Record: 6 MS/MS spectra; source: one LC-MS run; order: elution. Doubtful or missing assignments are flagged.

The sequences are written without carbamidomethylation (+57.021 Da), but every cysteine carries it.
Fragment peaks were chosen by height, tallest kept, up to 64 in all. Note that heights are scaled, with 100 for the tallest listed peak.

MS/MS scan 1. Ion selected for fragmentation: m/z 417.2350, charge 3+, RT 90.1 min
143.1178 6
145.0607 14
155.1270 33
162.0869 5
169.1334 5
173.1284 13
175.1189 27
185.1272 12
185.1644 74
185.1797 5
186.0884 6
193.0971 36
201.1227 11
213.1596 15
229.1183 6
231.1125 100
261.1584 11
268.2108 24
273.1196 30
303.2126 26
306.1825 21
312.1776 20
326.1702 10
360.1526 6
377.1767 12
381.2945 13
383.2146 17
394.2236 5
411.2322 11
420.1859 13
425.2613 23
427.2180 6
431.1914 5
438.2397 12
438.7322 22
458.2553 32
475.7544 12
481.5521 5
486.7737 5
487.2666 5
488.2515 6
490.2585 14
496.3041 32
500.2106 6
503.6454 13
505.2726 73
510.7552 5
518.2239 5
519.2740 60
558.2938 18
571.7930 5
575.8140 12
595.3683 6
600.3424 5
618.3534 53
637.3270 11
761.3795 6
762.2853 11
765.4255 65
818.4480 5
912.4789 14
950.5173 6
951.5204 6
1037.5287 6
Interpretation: VISGQFLSDRK, 99%
Modifications: none
Species: Homo sapiens
What each peak is:
145.0607,internal-SG
173.1284,internal-IS-CO
185.1644,a2
186.0884,internal-GQ
201.1227,internal-IS
213.1596,b2
261.1584,internal-FL
273.1196,internal-SGQ
303.2126,y2
383.2146,y6++
411.2322,precursor-H2O+++
420.1859,internal-SGQF
438.2397,y7-H2O++
438.7322,y7-NH3++
475.7544,y8++
487.2666,y4-H2O
488.2515,y4-NH3
505.2726,y4
510.7552,y9-NH3++
519.2740,y9++
575.8140,y10++
600.3424,y5-H2O
618.3534,y5
765.4255,y6
950.5173,y8
951.5204,y8 13C
1037.5287,y9

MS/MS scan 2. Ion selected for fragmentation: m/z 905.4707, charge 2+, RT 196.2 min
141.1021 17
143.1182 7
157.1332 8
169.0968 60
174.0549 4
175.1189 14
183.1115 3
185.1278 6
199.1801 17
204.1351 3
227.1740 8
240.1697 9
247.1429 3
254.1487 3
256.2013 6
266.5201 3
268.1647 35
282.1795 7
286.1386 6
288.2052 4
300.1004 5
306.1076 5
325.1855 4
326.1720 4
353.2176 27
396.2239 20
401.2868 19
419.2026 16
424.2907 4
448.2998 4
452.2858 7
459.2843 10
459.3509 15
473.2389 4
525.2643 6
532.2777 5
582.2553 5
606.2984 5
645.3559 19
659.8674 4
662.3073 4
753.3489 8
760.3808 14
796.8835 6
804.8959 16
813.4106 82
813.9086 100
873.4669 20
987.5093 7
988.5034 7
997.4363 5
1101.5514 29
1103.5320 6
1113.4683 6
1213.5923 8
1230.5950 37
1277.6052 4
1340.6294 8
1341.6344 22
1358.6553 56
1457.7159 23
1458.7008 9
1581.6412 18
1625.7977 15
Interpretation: ALPAVQQ[Deamidated]NNLDEDLIR, 98%
Modifications: deamidation on Q7
Species: Homo sapiens
What each peak is:
141.1021,internal-PA-CO
157.1332,a2
169.0968,internal-PA
175.1189,y1
185.1278,b2
199.1801,internal-LI-CO
227.1740,internal-LI
268.1647,internal-PAV
282.1795,b3
288.2052,y2
353.2176,b4
396.2239,internal-PAVQ
401.2868,y3
424.2907,a5
452.2858,b5
525.2643,internal-PAVQQ[Deamidated]
645.3559,y5
760.3808,y6
804.8959,y14-NH3++
813.4106,y14++
813.9086,y14++ 13C
873.4669,y7
987.5093,y8
1101.5514,y9
1230.5950,y10
1277.6052,b12-NH3
1341.6344,y11-NH3
1358.6553,y11
1457.7159,y12
1625.7977,y14

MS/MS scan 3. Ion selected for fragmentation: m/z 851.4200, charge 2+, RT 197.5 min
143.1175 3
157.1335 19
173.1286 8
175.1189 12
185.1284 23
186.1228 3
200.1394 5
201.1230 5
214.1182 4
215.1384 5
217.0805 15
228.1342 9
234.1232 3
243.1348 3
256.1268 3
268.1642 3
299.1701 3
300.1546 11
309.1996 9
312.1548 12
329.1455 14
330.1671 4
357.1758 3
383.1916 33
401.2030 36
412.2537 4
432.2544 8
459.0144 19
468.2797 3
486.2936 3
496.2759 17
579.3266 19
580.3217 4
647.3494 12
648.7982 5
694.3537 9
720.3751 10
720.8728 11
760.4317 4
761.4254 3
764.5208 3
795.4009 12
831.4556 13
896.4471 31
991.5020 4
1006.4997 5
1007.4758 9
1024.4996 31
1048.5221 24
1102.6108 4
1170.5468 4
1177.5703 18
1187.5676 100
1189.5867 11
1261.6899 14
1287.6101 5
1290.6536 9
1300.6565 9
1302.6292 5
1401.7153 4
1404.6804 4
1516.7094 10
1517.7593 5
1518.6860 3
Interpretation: AIDTIYQTTDFSGIR picked at isotope +1, 90%
Modifications: none
Species: Homo sapiens
What each peak is:
157.1335,a2
175.1189,y1
185.1284,b2
215.1384,internal-TI
217.0805,internal-DT
300.1546,b3
312.1548,internal-IDT-H2O
330.1671,internal-IDT
383.1916,b4-H2O
401.2030,b4
432.2544,y4
496.2759,b5-H2O
579.3266,y5
694.3537,y6
795.4009,y7
896.4471,y8
1006.4997,y9-H2O
1007.4758,y9-NH3
1024.4996,y9
1170.5468,y10-NH3
1187.5676,y10
1300.6565,y11
1401.7153,y12
1516.7094,y13

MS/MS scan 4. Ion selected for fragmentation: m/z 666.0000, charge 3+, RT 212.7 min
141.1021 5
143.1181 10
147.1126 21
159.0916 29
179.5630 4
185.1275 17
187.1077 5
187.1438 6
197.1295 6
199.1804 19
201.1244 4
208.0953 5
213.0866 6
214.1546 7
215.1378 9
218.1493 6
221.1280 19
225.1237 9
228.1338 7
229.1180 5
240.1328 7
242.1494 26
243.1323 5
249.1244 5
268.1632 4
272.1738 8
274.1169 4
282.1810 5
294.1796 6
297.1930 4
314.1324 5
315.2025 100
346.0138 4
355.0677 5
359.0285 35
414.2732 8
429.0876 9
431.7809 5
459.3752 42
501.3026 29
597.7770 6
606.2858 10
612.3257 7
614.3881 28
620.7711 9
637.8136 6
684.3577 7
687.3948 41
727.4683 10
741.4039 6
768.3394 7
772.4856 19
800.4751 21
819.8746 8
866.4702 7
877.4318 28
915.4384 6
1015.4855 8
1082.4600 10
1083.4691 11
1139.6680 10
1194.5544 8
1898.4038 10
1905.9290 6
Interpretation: LQAEWHDSDWILSVPAK picked at isotope +1, 90%
Modifications: none
Species: Homo sapiens
What each peak is:
147.1126,y1
159.0916,imm W
187.1077,internal-SV
197.1295,internal-VP
201.1244,y2-NH3
214.1546,a2
218.1493,y2
225.1237,b2-NH3
242.1494,b2
268.1632,internal-VPA
297.1930,y3-H2O
315.2025,y3
414.2732,y4
501.3026,y5
614.3881,y6
684.3577,y12++
727.4683,y7
877.4318,y15++
1082.4600,b9
1083.4691,b9 13C

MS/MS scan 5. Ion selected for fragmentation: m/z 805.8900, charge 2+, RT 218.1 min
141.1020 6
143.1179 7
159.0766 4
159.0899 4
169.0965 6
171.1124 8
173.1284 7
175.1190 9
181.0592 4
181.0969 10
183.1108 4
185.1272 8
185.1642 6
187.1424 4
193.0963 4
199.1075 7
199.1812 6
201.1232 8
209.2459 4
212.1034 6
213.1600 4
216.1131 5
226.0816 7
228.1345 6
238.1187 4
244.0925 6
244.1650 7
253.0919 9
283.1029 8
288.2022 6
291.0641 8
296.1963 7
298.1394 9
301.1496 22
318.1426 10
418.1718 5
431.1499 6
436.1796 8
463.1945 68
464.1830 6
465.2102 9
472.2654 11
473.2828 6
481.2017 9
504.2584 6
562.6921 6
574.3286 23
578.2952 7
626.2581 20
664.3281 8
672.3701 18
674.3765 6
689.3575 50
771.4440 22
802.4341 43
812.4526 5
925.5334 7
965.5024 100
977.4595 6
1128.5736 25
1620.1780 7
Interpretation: [Acetyl]-QGGPTYYIDTNALR, 90%
Modifications: acetylation on the N-terminus
Species: Homo sapiens
What each peak is:
175.1190,y1
212.1034,internal-GGP
288.2022,y2
465.2102,b5-H2O
473.2828,y4
574.3286,y5
689.3575,y6
802.4341,y7
965.5024,y8
1128.5736,y9

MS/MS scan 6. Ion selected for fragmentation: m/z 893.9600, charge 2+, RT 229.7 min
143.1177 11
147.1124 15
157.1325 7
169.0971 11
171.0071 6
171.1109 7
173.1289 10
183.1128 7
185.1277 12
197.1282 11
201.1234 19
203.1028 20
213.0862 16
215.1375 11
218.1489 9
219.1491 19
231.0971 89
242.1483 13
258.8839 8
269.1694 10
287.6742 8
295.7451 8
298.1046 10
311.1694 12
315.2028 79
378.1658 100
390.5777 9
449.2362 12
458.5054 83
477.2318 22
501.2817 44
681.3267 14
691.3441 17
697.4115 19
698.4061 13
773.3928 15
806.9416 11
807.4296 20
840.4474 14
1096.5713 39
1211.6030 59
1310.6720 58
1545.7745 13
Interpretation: TEFVVDN[Deamidated]GLNPVWPAK, 75%; or TEFVVDNGLN[Deamidated]PVWPAK, 15%
Too few site-determining ions to place the modification firmly.
Species: Homo sapiens
What each peak is for the first candidate:
143.1177,internal-GL-CO
147.1124,y1
169.0971,internal-PA
171.1109,internal-GL
197.1282,internal-PV
201.1234,y2-NH3
203.1028,a2
213.0862,b2-H2O
218.1489,y2
231.0971,b2
311.1694,internal-NPV
315.2028,y3
378.1658,b3
449.2362,a4
477.2318,b4
501.2817,y4
1096.5713,y10
1211.6030,y11
1310.6720,y12

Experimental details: Species: Homo sapiens. Experimental condition: strain: U2OS; material: whole cell lysate; method: SILAC (light vs heavy arginine), Q Exactive Top10 DDA. Proteolysis: trypsin. Fragmentation | HCD.